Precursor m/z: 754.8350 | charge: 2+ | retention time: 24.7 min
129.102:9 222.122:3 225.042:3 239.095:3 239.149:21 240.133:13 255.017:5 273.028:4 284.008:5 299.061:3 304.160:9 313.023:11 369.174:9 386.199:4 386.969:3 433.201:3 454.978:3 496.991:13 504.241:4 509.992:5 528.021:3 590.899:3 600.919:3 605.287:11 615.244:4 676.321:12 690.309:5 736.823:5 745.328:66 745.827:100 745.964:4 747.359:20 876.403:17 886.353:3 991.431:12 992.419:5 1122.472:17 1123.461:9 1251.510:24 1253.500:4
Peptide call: QKEMDEAATAEER as its M+1 isotope - 90%
Mods: none; Monoisotopic mass: 1506.6620 Da; Matched intensity: 77%; Bonds covered: 11 of 12; From protein: Eukaryotic translation initiation factor 4 gamma 1 (EIF4G1, Q04637); Species: Homo sapiens; Order not shown by the fragments: E12-R13
Peak assignments: b2-H2O at 239.149, b2-NH3 at 240.133, y2 at 304.160, b3-NH3 at 369.174, b3 at 386.199, y3 at 433.201, y4 at 504.241, y5 at 605.287, b5-NH3 at 615.244, y6 at 676.321, y12++ at 690.309, p-H2O++ at 745.328, p-NH3++ at 745.827, y7 at 747.359, y8 at 876.403, b8-NH3 at 886.353, y9 at 991.431, y10 at 1122.472, y11 at 1251.510

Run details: Material from Homo sapiens was analysed. The enzyme used for digestion was trypsin. Fragmented by HCD.